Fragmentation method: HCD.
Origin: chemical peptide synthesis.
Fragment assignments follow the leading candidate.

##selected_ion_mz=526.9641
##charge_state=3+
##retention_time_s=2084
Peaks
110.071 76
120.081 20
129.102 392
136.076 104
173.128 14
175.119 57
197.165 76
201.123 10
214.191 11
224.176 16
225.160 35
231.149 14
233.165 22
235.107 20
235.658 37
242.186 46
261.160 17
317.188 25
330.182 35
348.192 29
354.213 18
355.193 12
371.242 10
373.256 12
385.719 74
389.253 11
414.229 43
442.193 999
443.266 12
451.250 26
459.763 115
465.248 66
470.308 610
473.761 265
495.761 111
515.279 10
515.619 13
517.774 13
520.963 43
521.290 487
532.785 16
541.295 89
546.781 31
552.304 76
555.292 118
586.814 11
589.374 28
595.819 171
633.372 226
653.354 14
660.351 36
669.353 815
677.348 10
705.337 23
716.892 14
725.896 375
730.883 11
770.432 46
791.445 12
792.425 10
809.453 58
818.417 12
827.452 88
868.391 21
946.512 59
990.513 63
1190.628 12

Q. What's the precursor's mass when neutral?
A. With 1.00728 as the proton mass, (m/z − 1.00728) × 3 = 1577.870 Da.

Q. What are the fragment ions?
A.
- y1, 175.119
- y3, 373.256
- y4, 470.308
- y4 2+, 235.658
- y5, 633.372
- y5 2+, 317.188
- y6, 770.432
- y6 2+, 385.719
- y7, 827.452
- y7 2+, 414.229
- y8, 990.513
- y8 2+, 495.761
- y9 2+, 552.304
- y10, 1190.628
- y10 2+, 595.819
- y11 2+, 669.353
- y12 2+, 725.896
- b2, 242.186
- b3, 389.253
- b5, 589.374
- b7, 809.453
- b8, 946.512
- b8 2+, 473.761
- b9 2+, 555.292
- b11 2+, 653.354
- y10-H2O 2+, 586.814
- y11-H2O 2+, 660.351
- y12-H2O 2+, 716.892
- b2-H2O, 224.176
- b2-NH3, 225.160
- b3-H2O, 371.242
- b7-H2O, 791.445
- b7-NH3, 792.425
- b8-NH3 2+, 465.248
- b9-NH3 2+, 546.781
- a2, 214.191
- precursor-H2O 3+, 520.963
- precursor-NH3 3+, 521.290
- int(SI-CO), 173.128
- int(SI), 201.123
- int(IF-CO), 233.165
- int(FS), 235.107
- int(IF), 261.160
- int(IFS-H2O), 330.182
- int(IFS), 348.192
- Imm-H, 110.071
- Imm-F, 120.081
- Imm-Y, 136.076

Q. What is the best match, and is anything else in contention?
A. KIFSIYGHYPVVR 99%

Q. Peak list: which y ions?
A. y1, y3, y4, y5, y6, y7, y8, y9, y10, y11 and y12.

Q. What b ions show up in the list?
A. b2, b3, b5, b7, b8, b9 and b11.

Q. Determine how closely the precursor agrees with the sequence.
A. From the calculated m/z, 526.9646, an error of -0.9 ppm follows.